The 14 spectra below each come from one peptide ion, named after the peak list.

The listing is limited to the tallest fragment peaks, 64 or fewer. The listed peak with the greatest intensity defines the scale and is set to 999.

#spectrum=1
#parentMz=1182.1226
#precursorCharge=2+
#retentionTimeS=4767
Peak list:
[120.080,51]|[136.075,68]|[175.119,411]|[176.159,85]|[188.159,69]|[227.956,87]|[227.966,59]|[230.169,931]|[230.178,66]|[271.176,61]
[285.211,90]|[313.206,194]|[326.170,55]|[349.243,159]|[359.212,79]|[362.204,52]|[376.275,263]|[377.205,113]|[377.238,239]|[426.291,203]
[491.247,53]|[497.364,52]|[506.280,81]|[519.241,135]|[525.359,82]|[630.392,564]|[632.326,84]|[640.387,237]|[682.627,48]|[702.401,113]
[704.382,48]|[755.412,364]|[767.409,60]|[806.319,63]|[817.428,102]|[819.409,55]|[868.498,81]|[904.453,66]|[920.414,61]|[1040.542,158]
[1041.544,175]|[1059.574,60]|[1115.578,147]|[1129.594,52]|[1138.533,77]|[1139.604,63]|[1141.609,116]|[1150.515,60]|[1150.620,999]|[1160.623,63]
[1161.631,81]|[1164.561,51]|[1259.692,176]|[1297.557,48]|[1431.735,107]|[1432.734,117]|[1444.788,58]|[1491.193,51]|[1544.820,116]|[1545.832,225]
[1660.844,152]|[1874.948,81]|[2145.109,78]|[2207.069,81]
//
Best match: (tmt)-M(ox)LVDDIGDVTVTNDGATILR (fairly confident)
Explained intensity: 47%
Order not shown by the fragments: L2-D4, G7-D8, V11-D14, G15-L19
Matched peaks:
- 175.119: y1 +R
- 630.392: y6
- 1059.574: y10
- 1160.623: y11 +T
- 1259.692: y12 +V
- 1431.735: y14 +GD
- 1544.820: y15 +I
- 377.205: b1 +(tmt)-M(ox)
- 704.382: b4 +LVD
- 819.409: b5 +D
- 271.176: y2-NH3
- 426.291: b2-CH4SO
- 525.359: b3-CH4SO
- 640.387: b4-CH4SO
- 755.412: b5-CH4SO
- 868.498: b6-CH4SO
- 1040.542: b8-CH4SO
- 1139.604: b9-CH4SO
- 230.169: tag ion
- 1041.544: b8-CH4SO isotope
- 1161.631: y11 isotope
- 1432.734: y14 isotope

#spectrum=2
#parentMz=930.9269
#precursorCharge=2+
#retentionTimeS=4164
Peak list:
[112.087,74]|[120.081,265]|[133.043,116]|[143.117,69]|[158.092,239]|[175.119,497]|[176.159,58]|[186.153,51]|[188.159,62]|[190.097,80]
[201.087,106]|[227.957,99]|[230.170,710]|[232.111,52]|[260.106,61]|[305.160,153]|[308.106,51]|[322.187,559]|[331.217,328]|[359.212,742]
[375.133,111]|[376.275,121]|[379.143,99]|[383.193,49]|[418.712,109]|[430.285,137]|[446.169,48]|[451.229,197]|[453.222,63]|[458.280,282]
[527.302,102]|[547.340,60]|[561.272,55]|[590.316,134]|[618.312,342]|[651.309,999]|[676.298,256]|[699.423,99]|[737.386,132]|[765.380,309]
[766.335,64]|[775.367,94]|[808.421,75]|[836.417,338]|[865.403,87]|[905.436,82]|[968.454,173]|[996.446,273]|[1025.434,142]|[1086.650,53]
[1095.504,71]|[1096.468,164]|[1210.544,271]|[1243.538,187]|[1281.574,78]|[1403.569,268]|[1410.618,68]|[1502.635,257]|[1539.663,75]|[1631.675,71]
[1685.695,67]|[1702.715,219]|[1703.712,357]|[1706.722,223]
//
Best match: (tmt)-EVC(cam)FAC(cam)VDAEEFR (confident)
Explained intensity: 79%
Order not shown by the fragments: none
Matched peaks:
- 175.119: y1 +R
- 322.187: y2 +F
- 451.229: y3 +E
- 651.309: y5 +AE
- 766.335: y6 +D
- 865.403: y7 +V
- 1025.434: y8 +C(cam)
- 1096.468: y9 +A
- 1243.538: y10 +F
- 1403.569: y11 +C(cam)
- 1502.635: y12 +V
- 359.212: b1 +(tmt)-E
- 458.280: b2 +V
- 618.312: b3 +C(cam)
- 765.380: b4 +F
- 836.417: b5 +A
- 996.446: b6 +C(cam)
- 1095.504: b7 +V
- 1210.544: b8 +D
- 1281.574: b9 +A
- 1410.618: b10 +E
- 1539.663: b11 +E
- 158.092: y1-NH3
- 305.160: y2-NH3
- 331.217: a1
- 430.285: a2
- 590.316: a3
- 737.386: a4
- 808.421: a5
- 968.454: a6
- 201.087: int AE
- 232.111: int VC(cam)-CO
- 260.106: int VC(cam)
- 308.106: int C(cam)F
- 375.133: int C(cam)VD
- 379.143: int C(cam)FA
- 446.169: int AC(cam)VD
- 112.087: R-NH3 immonium
- 120.081: F immonium
- 133.043: C(cam) immonium
- 230.170: tag ion

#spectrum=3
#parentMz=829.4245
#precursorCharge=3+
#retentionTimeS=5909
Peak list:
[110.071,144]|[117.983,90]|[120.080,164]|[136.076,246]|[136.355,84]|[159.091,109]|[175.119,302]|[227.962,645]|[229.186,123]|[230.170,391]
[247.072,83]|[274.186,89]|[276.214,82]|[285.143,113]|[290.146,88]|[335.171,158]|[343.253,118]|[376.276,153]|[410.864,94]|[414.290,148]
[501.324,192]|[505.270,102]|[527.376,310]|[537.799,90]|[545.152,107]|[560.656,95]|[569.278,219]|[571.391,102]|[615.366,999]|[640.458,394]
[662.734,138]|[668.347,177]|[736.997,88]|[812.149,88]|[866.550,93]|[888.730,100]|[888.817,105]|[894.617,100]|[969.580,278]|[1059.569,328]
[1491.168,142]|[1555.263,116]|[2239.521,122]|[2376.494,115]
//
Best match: (tmt)-IAILVDDMADTC(cam)GTIVHAADR (fairly confident)
Explained intensity: 33%
Order not shown by the fragments: V5-D7, M8-I15, H17-A19
Matched peaks:
- 175.119: y1 +R
- 290.146: y2 +D
- 569.278: y5 +HAA
- 285.143: y5²⁺
- 668.347: y6 +V
- 343.253: b1 +(tmt)-I
- 414.290: b2 +A
- 527.376: b3 +I
- 640.458: b4 +L
- 969.580: b7 +VDD
- 110.071: H immonium
- 230.170: tag ion

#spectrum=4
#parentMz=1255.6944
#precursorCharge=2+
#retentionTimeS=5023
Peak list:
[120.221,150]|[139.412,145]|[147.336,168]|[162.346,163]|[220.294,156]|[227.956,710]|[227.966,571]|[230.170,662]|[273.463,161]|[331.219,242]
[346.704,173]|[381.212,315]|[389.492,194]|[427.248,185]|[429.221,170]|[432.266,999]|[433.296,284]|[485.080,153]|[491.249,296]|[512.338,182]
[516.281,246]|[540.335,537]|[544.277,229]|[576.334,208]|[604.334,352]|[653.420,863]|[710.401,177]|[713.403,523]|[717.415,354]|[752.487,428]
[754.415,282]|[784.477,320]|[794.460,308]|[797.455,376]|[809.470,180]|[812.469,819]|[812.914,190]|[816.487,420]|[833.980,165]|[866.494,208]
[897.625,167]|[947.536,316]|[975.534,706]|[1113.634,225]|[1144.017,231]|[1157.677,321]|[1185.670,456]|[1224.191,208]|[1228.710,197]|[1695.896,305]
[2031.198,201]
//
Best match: (tmt)-NM(ox)IIVPEMTGSIIGVYNGK(tmt) (fairly confident)
Explained intensity: 31%
Order not shown by the fragments: N1-M2, P6-I13, Y16-N17, G18-K19
Matched peaks:
- 433.296: y2 +GK(tmt)
- 710.401: y4 +YN
- 809.470: y5 +V
- 866.494: y6 +G
- 491.249: b2 +(tmt)-NM(ox)
- 604.334: b3 +I
- 717.415: b4 +I
- 816.487: b5 +V
- 427.248: b2-CH4SO
- 540.335: b3-CH4SO
- 653.420: b4-CH4SO
- 752.487: b5-CH4SO
- 576.334: a3
- 230.170: tag ion

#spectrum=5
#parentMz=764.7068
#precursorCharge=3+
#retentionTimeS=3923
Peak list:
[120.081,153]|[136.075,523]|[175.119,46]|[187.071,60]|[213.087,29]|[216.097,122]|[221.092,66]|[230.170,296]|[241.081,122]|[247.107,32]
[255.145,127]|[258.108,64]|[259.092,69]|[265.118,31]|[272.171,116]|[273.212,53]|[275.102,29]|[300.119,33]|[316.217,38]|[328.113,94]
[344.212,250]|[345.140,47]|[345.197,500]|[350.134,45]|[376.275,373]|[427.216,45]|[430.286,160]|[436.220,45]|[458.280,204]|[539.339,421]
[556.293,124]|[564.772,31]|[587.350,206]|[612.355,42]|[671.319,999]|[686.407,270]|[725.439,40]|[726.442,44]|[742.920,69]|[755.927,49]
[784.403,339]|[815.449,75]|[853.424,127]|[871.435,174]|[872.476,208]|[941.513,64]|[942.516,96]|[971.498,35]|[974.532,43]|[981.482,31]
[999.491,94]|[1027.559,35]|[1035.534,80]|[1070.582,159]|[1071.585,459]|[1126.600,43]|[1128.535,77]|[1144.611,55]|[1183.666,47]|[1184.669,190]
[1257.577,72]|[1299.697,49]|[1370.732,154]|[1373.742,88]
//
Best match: (tmt)-NPDDISQEEYGEFYK(tmt) (confident)
Explained intensity: 62%
Order not shown by the fragments: P2-D3
Matched peaks:
- 376.275: y1 +K(tmt)
- 539.339: y2 +Y
- 686.407: y3 +F
- 815.449: y4 +E
- 872.476: y5 +G
- 1035.534: y6 +Y
- 344.212: b1 +(tmt)-N
- 556.293: b3 +PD
- 671.319: b4 +D
- 784.403: b5 +I
- 871.435: b6 +S
- 999.491: b7 +Q
- 1128.535: b8 +E
- 1257.577: b9 +E
- 853.424: b6-H2O
- 981.482: b7-H2O
- 316.217: a1
- 971.498: a7
- 187.071: int GE
- 213.087: int PD
- 216.097: int SQ
- 221.092: int YG
- 241.081: int EE-H2O
- 258.108: int QE
- 259.092: int EE
- 328.113: int PDD
- 345.140: int SQE
- 350.134: int EYG
- 120.081: F immonium
- 136.075: Y immonium
- 230.170: tag ion

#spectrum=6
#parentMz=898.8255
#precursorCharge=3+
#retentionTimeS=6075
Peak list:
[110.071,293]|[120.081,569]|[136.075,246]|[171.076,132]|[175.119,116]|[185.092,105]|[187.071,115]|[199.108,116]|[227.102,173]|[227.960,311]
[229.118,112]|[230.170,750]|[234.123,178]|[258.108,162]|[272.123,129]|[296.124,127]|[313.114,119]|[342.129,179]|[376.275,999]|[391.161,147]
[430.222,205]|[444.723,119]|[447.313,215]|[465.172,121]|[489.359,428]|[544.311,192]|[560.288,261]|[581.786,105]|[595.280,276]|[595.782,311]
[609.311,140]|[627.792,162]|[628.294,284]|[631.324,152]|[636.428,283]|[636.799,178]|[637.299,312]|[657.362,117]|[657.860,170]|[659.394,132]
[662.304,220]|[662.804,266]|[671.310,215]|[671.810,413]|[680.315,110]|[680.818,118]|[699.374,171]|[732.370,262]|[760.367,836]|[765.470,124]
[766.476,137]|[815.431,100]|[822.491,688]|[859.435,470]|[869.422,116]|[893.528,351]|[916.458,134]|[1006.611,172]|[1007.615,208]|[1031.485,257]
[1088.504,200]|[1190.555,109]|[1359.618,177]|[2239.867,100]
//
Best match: (tmt)-SQDAEVGDGTTSVVLLAGEFLK(tmt) (confident)
Explained intensity: 52%
Order not shown by the fragments: S1-D3, T10-L15
Matched peaks:
- 376.275: y1 +K(tmt)
- 489.359: y2 +L
- 636.428: y3 +F
- 765.470: y4 +E
- 822.491: y5 +G
- 893.528: y6 +A
- 1006.611: y7 +L
- 560.288: b3 +(tmt)-SQD
- 631.324: b4 +A
- 760.367: b5 +E
- 859.435: b6 +V
- 916.458: b7 +G
- 1031.485: b8 +D
- 1088.504: b9 +G
- 1359.618: b12-H2O
- 732.370: a5
- 187.071: int DA
- 229.118: int EV
- 258.108: int AGE
- 272.123: int VGD
- 120.081: F immonium
- 230.170: tag ion
- 1007.615: y7 isotope

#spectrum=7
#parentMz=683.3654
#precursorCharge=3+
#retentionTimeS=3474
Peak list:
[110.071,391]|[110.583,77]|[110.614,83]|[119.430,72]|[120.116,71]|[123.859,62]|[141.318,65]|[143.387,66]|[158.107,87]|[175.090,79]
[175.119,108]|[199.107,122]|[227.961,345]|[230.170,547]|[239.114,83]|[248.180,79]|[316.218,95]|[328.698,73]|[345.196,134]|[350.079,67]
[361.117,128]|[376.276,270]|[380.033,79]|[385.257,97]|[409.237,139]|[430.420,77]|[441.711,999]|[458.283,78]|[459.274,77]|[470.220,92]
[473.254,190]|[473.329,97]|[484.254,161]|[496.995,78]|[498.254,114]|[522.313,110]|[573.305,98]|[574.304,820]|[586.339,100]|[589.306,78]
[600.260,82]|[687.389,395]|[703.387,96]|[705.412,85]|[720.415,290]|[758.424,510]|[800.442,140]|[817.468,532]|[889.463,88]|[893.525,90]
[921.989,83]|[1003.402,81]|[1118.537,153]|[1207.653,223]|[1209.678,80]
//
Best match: (tmt)-AASDIAMNDLPPTHPIR (confident)
Explained intensity: 51%
Order not shown by the fragments: A1-S3, N8-D9, P12-T13, P15-I16
Matched peaks:
- 175.119: y1 +R
- 385.257: y3 +PI
- 522.313: y4 +H
- 720.415: y6 +PT
- 817.468: y7 +P
- 409.237: y7²⁺
- 459.274: b3 +(tmt)-AAS
- 574.304: b4 +D
- 687.389: b5 +I
- 758.424: b6 +A
- 889.463: b7 +M
- 1118.537: b9 +ND
- 703.387: y6-NH3
- 800.442: y7-NH3
- 199.107: int PT
- 239.114: int TH
- 361.117: int MND
- 110.071: H immonium
- 230.170: tag ion

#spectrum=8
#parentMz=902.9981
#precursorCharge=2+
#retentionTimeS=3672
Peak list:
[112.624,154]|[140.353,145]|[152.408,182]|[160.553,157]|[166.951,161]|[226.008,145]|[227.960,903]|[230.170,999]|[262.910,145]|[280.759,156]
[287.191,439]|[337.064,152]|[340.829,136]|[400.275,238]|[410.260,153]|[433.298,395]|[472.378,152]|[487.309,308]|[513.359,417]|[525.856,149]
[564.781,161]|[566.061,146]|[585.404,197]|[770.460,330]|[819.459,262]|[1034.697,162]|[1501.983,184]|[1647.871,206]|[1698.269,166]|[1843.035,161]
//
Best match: (tmt)-GILAADESGPTMGK(tmt) (fairly confident)
Explained intensity: 40%
Order not shown by the fragments: A4-D6, E7-S8, G9-M12, G13-K14
Matched peaks:
- 433.298: y2 +GK(tmt)
- 819.459: y6
- 287.191: b1 +(tmt)-G
- 400.275: b2 +I
- 513.359: b3 +L
- 770.460: b6 +AAD
- 230.170: tag ion

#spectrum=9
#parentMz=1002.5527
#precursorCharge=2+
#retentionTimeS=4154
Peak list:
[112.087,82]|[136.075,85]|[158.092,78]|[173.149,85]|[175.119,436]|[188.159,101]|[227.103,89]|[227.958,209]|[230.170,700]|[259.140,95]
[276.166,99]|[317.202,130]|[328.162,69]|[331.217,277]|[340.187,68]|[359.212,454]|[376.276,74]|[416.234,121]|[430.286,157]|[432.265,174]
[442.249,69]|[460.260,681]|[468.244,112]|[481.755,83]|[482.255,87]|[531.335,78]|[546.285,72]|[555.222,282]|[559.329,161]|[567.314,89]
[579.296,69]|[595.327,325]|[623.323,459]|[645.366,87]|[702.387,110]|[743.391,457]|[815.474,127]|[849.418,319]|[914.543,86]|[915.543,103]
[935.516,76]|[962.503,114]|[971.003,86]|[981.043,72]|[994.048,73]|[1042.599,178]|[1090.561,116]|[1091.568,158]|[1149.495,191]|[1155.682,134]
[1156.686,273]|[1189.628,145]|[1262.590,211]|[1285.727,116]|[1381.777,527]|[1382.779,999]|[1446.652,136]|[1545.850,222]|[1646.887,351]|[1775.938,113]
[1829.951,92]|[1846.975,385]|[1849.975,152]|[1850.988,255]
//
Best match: (tmt)-ETYPELQVIGGNVVTR (confident)
Explained intensity: 52%
Order not shown by the fragments: P4-E5, G11-V14
Matched peaks:
- 175.119: y1 +R
- 276.166: y2 +T
- 645.366: y6
- 702.387: y7 +G
- 815.474: y8 +I
- 914.543: y9 +V
- 1042.599: y10 +Q
- 1155.682: y11 +L
- 1381.777: y13 +PE
- 359.212: b1 +(tmt)-E
- 460.260: b2 +T
- 623.323: b3 +Y
- 849.418: b5 +PE
- 962.503: b6 +L
- 1090.561: b7 +Q
- 1189.628: b8 +V
- 158.092: y1-NH3
- 259.140: y2-NH3
- 442.249: b2-H2O
- 331.217: a1
- 432.265: a2
- 595.327: a3
- 227.103: int PE
- 328.162: int GGNV
- 340.187: int PEL
- 468.244: int PELQ
- 567.314: int PELQV
- 112.087: R-NH3 immonium
- 136.075: Y immonium
- 230.170: tag ion
- 1091.568: b7 isotope

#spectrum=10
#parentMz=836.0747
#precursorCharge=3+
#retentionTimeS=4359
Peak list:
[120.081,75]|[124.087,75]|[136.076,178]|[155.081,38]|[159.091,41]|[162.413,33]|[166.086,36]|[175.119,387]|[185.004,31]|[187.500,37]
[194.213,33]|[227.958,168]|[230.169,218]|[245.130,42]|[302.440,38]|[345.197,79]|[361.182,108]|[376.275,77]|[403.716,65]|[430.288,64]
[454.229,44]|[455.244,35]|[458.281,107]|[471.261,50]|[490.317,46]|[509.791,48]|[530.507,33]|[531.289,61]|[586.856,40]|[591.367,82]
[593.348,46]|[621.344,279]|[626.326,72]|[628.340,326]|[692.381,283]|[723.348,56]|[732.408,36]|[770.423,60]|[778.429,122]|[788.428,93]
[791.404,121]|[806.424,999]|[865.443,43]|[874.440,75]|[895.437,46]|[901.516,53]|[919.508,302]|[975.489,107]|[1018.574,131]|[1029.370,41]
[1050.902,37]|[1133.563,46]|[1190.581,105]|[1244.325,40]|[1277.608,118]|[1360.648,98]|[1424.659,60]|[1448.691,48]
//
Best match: (tmt)-DLYANIVM(ox)SGGTTM(ox)YPGIADR (confident)
Explained intensity: 70%
Order not shown by the fragments: M8-M14, G17-I18, A19-D20
Matched peaks:
- 175.119: y1 +R
- 361.182: y3 +AD
- 531.289: y5 +GI
- 628.340: y6 +P
- 791.404: y7 +Y
- 345.197: b1 +(tmt)-D
- 458.281: b2 +L
- 621.344: b3 +Y
- 692.381: b4 +A
- 806.424: b5 +N
- 919.508: b6 +I
- 1018.574: b7 +V
- 874.440: y8-CH4SO
- 975.489: y9-CH4SO
- 1133.563: y11-CH4SO
- 1190.581: y12-CH4SO
- 1277.608: y13-CH4SO
- 430.288: a2
- 593.348: a3
- 778.429: a5
- 155.081: int PG
- 454.229: int PGIAD
- 136.076: Y immonium
- 230.169: tag ion

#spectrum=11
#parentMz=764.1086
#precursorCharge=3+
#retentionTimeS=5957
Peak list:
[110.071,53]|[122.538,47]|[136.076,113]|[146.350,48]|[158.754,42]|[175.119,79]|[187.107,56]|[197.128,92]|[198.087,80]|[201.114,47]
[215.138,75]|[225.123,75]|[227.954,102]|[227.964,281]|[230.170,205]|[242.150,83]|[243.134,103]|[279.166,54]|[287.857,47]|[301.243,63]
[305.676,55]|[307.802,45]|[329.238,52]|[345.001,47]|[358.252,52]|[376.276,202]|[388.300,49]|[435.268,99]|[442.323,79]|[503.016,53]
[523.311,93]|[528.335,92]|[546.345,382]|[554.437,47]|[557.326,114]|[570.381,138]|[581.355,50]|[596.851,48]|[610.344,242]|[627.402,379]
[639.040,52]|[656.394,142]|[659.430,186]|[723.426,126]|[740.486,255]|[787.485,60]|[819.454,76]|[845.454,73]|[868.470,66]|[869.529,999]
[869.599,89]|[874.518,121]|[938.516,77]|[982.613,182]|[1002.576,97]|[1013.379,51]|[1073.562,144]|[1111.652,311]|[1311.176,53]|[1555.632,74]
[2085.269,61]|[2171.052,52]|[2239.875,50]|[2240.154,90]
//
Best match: (tmt)-VLQGLEIELQSQLSM(ox)K(tmt) (confident)
Explained intensity: 61%
Order not shown by the fragments: L9-Q10, S11-Q12
Matched peaks:
- 376.276: y1 +K(tmt)
- 523.311: y2 +M(ox)
- 610.344: y3 +S
- 305.676: y3²⁺
- 723.426: y4 +L
- 938.516: y6 +SQ
- 329.238: b1 +(tmt)-V
- 442.323: b2 +L
- 570.381: b3 +Q
- 627.402: b4 +G
- 740.486: b5 +L
- 869.529: b6 +E
- 982.613: b7 +I
- 1111.652: b8 +E
- 546.345: y3-CH4SO
- 659.430: y4-CH4SO
- 787.485: y5-CH4SO
- 874.518: y6-CH4SO
- 1002.576: y7-CH4SO
- 301.243: a1
- 215.138: int LE-CO
- 225.123: int LE-H2O
- 242.150: int LQ
- 243.134: int LE
- 230.170: tag ion

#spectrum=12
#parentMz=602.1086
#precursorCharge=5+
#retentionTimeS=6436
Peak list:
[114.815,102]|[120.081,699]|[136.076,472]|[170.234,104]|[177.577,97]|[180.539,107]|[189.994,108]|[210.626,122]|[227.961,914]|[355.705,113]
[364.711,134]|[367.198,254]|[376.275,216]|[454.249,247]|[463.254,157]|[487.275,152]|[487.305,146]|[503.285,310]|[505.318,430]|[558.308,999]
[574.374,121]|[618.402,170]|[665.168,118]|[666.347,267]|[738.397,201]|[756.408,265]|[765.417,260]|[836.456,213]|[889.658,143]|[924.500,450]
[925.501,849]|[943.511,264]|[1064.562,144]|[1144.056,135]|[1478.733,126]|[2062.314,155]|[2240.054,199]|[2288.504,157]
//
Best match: (tmt)-LC(cam)YVALDFEQEMATAAASTSLEK(tmt) (fairly confident)
Explained intensity: 33%
Order not shown by the fragments: L1-C2, L6-D7, F8-S20
Matched peaks:
- 376.275: y1 +K(tmt)
- 505.318: y2 +E
- 618.402: y3 +L
- 503.285: b2 +(tmt)-LC(cam)
- 666.347: b3 +Y
- 765.417: b4 +V
- 836.456: b5 +A
- 1064.562: b7 +LD
- 487.305: y2-H2O
- 120.081: F immonium
- 136.076: Y immonium

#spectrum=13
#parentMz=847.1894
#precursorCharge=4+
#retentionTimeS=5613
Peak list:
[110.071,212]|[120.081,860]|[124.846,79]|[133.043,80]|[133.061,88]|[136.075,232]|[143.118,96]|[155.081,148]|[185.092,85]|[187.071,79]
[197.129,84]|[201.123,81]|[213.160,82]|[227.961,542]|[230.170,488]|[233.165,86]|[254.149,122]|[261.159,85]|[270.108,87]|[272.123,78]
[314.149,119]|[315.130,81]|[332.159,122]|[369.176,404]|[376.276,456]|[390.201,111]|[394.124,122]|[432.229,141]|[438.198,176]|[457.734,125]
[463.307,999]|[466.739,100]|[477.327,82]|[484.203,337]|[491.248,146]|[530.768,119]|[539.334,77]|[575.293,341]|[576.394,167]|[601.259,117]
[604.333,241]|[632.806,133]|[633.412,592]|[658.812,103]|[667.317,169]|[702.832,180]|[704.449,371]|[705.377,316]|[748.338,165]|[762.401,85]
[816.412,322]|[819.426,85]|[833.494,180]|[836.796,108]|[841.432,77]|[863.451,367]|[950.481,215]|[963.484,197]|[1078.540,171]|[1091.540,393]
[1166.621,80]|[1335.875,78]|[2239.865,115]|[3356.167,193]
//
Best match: (tmt)-NM(ox)ITGTSQADC(cam)AVLIVAAGTGEFEAGISK(tmt) (confident)
Explained intensity: 47%
Order not shown by the fragments: N1-M2, A9-T20, G21-F23
Matched peaks:
- 376.276: y1 +K(tmt)
- 463.307: y2 +S
- 576.394: y3 +I
- 633.412: y4 +G
- 704.449: y5 +A
- 833.494: y6 +E
- 1166.621: y9 +GEF
- 491.248: b2 +(tmt)-NM(ox)
- 604.333: b3 +I
- 705.377: b4 +T
- 762.401: b5 +G
- 863.451: b6 +T
- 950.481: b7 +S
- 1078.540: b8 +Q
- 187.071: int AD
- 201.123: int IS
- 213.160: int VL
- 315.130: int QAD
- 120.081: F immonium
- 133.043: C(cam) immonium
- 230.170: tag ion

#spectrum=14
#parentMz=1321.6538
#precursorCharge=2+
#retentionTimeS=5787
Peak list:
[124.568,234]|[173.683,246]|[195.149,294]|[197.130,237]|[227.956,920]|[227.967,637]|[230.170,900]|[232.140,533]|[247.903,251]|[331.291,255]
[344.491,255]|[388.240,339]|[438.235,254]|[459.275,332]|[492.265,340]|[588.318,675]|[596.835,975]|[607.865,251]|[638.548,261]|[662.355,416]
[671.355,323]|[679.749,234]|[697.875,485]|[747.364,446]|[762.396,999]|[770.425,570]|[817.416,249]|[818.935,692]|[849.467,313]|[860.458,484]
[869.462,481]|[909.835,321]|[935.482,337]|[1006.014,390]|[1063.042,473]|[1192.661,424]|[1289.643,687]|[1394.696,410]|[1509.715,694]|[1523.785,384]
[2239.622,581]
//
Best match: (tmt)-SAAEM(ox)VLADDNFSSIVSAVEEGR (fairly confident)
Explained intensity: 32%
Order not shown by the fragments: S1-A2, M5-D10, N11-F12, S13-V16, S17-E21, G22-R23
Matched peaks:
- 232.140: y2 +GR
- 747.364: y7
- 1394.696: y13
- 388.240: b2 +(tmt)-SA
- 459.275: b3 +A
- 588.318: b4 +E
- 1509.715: b12
- 671.355: b5-CH4SO
- 770.425: b6-CH4SO
- 1289.643: precursor-CH4SO²⁺
- 230.170: tag ion

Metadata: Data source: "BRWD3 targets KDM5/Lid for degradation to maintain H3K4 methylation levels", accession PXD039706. Sample: Drosophila melanogaster. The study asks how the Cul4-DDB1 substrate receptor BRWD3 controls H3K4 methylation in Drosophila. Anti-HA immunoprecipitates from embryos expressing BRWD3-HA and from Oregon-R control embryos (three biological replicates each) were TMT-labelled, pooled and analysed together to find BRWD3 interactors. Peptides were generated by digestion with trypsin. Instrument and fragmentation method: Orbitrap Fusion, HCD.